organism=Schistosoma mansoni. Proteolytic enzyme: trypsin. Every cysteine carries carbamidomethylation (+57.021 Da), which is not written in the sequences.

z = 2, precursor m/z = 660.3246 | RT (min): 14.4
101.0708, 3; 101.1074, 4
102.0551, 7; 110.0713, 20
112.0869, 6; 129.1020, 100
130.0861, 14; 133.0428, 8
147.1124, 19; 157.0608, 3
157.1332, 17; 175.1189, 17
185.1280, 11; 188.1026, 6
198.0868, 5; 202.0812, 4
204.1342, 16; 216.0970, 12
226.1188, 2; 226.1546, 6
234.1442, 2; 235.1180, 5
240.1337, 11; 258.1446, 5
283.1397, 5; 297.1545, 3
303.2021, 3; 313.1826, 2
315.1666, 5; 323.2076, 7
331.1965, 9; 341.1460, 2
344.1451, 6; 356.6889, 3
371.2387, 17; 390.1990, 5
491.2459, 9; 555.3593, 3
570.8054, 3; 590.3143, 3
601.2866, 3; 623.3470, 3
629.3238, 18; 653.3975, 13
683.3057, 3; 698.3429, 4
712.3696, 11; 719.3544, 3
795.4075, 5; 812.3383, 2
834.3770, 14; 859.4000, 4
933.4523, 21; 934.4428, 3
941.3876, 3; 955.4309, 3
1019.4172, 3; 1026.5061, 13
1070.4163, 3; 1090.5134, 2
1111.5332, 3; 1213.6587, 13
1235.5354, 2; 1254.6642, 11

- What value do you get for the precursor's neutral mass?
  The m/z less the proton mass (1.00728), all multiplied by 2, is 1318.635 Da.

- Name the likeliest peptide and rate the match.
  {"SNGKVDEVTNEK": 0.99}

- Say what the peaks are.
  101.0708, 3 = none; 101.1074, 4 = imm K
102.0551, 7 = imm E; 110.0713, 20 = none
112.0869, 6 = none; 129.1020, 100 = y1-H2O+
130.0861, 14 = y1-NH3+; 133.0428, 8 = none
147.1124, 19 = y1+; 157.0608, 3 = none
157.1332, 17 = none; 175.1189, 17 = none
185.1280, 11 = none; 188.1026, 6 = none
198.0868, 5 = none; 202.0812, 4 = b2+
204.1342, 16 = none; 216.0970, 12 = none
226.1188, 2 = none; 226.1546, 6 = none
234.1442, 2 = none; 235.1180, 5 = none
240.1337, 11 = none; 258.1446, 5 = y2-H2O+
283.1397, 5 = none; 297.1545, 3 = none
303.2021, 3 = none; 313.1826, 2 = none
315.1666, 5 = none; 323.2076, 7 = none
331.1965, 9 = none; 341.1460, 2 = none
344.1451, 6 = none; 356.6889, 3 = none
371.2387, 17 = none; 390.1990, 5 = y3+
491.2459, 9 = y4+; 555.3593, 3 = none
570.8054, 3 = none; 590.3143, 3 = y5+
601.2866, 3 = b6+; 623.3470, 3 = none
629.3238, 18 = none; 653.3975, 13 = none
683.3057, 3 = none; 698.3429, 4 = none
712.3696, 11 = none; 719.3544, 3 = y6+
795.4075, 5 = none; 812.3383, 2 = none
834.3770, 14 = y7+; 859.4000, 4 = none
933.4523, 21 = y8+; 934.4428, 3 = none
941.3876, 3 = none; 955.4309, 3 = none
1019.4172, 3 = none; 1026.5061, 13 = none
1070.4163, 3 = none; 1090.5134, 2 = none
1111.5332, 3 = none; 1213.6587, 13 = none
1235.5354, 2 = none; 1254.6642, 11 = none

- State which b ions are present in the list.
  b2 and b6.

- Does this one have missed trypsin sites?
  1 missed: after K4.

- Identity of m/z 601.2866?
  Ion b6+ is the peak at m/z 601.2866: the first 6 residues (SNGKVD), charge 1+.